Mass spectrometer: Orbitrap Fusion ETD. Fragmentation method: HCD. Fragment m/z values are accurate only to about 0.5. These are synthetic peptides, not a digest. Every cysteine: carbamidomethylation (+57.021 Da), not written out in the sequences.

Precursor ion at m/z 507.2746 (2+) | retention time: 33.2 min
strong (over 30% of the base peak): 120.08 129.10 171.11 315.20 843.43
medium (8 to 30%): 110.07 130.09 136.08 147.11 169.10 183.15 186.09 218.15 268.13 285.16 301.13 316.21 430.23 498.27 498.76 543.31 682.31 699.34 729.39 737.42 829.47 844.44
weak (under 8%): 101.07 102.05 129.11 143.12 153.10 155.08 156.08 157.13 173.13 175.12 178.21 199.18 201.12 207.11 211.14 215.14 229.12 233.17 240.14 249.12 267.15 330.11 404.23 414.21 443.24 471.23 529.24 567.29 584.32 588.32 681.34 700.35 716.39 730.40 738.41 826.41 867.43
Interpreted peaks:
147.11 y1
471.23 y4
584.32 y5
699.34 y6
315.20 b2
430.23 b3
543.31 b4
129.10 y1-H2O
567.29 y5-NH3
681.34 y6-H2O
682.31 y6-NH3
101.07 a1
498.27 parent-H2O²⁺
700.35 y6+i
Proposed peptides:
- KWDINLPQ, probability 0.90
Molecular formula: C47H72N12O13 | Bonds covered: 4 of 7 | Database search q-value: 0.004 | Residues whose order the peaks leave open: K1-W2, N5-P7